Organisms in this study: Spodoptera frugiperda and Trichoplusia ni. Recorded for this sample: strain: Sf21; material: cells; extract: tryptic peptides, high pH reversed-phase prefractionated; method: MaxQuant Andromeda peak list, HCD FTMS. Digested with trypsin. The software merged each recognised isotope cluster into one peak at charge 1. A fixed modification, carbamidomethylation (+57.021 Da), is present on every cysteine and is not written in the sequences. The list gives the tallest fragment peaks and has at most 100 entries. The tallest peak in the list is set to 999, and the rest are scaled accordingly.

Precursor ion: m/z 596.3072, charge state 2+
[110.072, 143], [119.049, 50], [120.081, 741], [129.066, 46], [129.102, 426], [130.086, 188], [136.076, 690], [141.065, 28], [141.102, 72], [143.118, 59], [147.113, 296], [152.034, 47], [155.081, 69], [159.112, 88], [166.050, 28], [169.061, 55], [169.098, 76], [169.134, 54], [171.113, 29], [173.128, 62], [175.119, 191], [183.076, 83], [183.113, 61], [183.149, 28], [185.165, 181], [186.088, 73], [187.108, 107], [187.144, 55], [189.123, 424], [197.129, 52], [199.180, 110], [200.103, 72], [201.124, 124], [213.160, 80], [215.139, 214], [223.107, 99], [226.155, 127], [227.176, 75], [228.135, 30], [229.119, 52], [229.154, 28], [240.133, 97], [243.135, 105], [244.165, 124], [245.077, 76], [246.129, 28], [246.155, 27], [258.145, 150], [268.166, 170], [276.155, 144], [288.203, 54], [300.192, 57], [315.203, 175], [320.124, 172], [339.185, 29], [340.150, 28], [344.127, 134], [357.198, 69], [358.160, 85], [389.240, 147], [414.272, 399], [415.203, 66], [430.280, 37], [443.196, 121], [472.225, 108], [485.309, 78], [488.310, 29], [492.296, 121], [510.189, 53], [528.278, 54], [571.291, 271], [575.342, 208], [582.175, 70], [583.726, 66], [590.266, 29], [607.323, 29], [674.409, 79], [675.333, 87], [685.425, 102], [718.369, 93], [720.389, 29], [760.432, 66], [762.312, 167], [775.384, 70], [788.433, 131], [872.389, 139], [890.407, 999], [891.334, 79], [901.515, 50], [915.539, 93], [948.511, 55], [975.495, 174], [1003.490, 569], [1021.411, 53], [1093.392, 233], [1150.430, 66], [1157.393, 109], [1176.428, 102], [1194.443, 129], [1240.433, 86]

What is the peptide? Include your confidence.
  KPMDVFGDLLG (99%)

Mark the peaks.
{"189.12": "y2", "720.39": "y7", "226.16": "b2", "357.20": "b3", "472.23": "b4", "571.29": "b5", "718.37": "b6", "775.38": "b7", "890.41": "b8", "1003.49": "b9", "171.11": "y2-H2O", "339.19": "b3-H2O", "872.39": "b8-H2O", "975.50": "a9", "320.12": "internal FGD", "344.13": "internal PMD", "443.20": "internal PMDV", "590.27": "internal PMDVF", "120.08": "imm. F"}